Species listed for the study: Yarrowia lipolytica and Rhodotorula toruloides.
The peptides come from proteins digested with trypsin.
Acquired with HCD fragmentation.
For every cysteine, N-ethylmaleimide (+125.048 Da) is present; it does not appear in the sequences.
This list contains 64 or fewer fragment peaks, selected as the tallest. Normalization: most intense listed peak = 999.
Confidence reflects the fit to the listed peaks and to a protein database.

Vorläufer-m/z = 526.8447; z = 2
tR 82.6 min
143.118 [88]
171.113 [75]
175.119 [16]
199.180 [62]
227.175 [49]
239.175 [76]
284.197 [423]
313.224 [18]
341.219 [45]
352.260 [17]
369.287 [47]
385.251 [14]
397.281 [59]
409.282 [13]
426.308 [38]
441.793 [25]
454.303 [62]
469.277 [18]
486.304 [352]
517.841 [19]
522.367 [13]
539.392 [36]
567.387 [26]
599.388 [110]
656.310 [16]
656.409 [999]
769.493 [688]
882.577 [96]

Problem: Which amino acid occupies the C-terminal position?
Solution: Arginine (R)

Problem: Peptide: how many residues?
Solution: The peptide has 10 residues.

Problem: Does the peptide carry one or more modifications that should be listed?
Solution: None to report.

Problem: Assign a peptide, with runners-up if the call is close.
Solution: GLILGLPLTR - confident, 99%

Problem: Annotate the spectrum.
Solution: {"656.409": "y6", "769.493": "y7", "284.197": "b3", "486.304": "y4", "599.388": "y5", "882.577": "y8", "143.118": "a2", "171.113": "b2", "454.303": "b5", "199.180": "int. LI-CO", "397.281": "b4", "227.175": "int. LI", "369.287": "a4", "426.308": "a5", "539.392": "a6", "567.387": "b6", "441.793": "y8^2+", "517.841": "precursor-H2O^2+", "469.277": "y4-NH3", "175.119": "y1", "385.251": "y7^2+"}

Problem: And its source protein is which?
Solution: acetylornithine transaminase (Rt10032_c09g3900, A0A511KHN2, Rhodotorula toruloides), residues 431 to 440; number of other genes with the same peptide: 3.